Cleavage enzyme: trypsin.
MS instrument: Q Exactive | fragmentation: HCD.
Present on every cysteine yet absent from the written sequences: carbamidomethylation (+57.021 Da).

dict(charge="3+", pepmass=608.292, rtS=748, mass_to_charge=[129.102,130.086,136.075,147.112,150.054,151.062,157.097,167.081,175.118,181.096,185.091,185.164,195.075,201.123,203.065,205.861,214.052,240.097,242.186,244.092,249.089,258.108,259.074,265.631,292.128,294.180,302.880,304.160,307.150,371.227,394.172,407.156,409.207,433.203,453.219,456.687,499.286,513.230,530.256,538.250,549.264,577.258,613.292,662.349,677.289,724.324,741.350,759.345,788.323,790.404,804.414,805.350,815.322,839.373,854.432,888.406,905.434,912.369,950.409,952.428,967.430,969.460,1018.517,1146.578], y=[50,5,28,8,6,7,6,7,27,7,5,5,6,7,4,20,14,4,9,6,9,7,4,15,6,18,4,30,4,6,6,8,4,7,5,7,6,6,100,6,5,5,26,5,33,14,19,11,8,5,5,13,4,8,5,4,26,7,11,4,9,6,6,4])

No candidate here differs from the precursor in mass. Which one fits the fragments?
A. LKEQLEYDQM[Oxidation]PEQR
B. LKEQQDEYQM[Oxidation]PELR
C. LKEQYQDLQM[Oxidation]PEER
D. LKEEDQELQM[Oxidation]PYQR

Option C, LKEQYQDLQM[Oxidation]PEER. How many b and y ions does each candidate match? 4 for A, 4 for B, 16 for C and 3 for D.

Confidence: 98%
Peaks accounted for: Y immonium = 136.075; y(1) = 175.118; int EQ-H2O = 240.097; b(2) = 242.186; int QD = 244.092; int EQ = 258.108; y(4)++ = 265.631; int QY = 292.128; y(2) = 304.160; b(3) = 371.227; y(6)-H2O++ = 394.172; int YQD = 407.156; y(3) = 433.203; b(7)++ = 453.219; b(4) = 499.286; y(4)-NH3 = 513.230; y(4) = 530.256; int KEQY = 549.264; y(5)-CH4SO = 613.292; b(5) = 662.349; y(5) = 677.289; y(6)-CH4SO = 741.350; y(6)-NH3 = 788.323; b(6) = 790.404; y(6) = 805.350; y(7)-CH4SO = 854.432; b(7)-NH3 = 888.406; b(7) = 905.434; y(8)-CH4SO = 969.460; b(8) = 1018.517; b(9) = 1146.578
Probable co-eluting peptide: TM[Oxidation]QDSVEDFK, charge 2, m/z 608.26; its peaks: y(1) = 147.112; b(2) = 249.089; y(2) = 294.180; y(3) = 409.207; y(4) = 538.250; y(7) = 839.373; y(8) = 967.430